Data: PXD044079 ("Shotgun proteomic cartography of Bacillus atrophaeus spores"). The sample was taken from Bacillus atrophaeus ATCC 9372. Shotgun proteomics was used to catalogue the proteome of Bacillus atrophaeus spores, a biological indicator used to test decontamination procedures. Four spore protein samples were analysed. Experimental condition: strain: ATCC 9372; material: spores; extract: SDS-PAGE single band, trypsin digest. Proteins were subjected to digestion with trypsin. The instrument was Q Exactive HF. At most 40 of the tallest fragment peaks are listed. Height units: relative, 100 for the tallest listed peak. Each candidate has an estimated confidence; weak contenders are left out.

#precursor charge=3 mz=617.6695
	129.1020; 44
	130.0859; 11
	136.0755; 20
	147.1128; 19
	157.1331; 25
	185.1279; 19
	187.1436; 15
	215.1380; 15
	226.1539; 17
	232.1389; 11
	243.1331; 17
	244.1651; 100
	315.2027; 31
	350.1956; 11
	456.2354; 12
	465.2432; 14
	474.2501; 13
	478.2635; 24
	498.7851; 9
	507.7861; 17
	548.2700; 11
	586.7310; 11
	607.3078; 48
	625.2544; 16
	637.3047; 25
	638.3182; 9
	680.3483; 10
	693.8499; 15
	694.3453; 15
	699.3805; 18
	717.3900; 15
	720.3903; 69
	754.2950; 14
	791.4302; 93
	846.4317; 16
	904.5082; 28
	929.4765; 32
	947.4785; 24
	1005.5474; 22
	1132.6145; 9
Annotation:
y_1 147.1128
y_2 244.1651
y_3 315.2027
y_4 478.2635
y_5 607.3078
y_6 720.3903
y_7 791.4302
y_8 904.5082
y_9 1005.5474
b_7 717.3900
b_8 846.4317
b_9 947.4785
b_9²⁺ 474.2501
y_1-H2O 129.1020
y_1-NH3 130.0859
b_5-H2O²⁺ 226.1539
b_7-H2O 699.3805
b_7-H2O²⁺ 350.1956
b_9-H2O 929.4765
b_9-H2O²⁺ 465.2432
int LA-CO 157.1331
int LA 185.1279
int TL-CO 187.1436
int TL 215.1380
int LE 243.1331
imm. Y 136.0755
Hits:
1. GGIKLM(ox)TETLALEYAPK (near certain)
Modifications: oxidation on M6; Chemical formula: C83H139N19O26S; Calculated monoisotopic mass: 1849.9859 Da; Cleavages seen: 10 of 16; Observed mass: 1849.987 Da; Order not fixed by the main ion series: G1-T7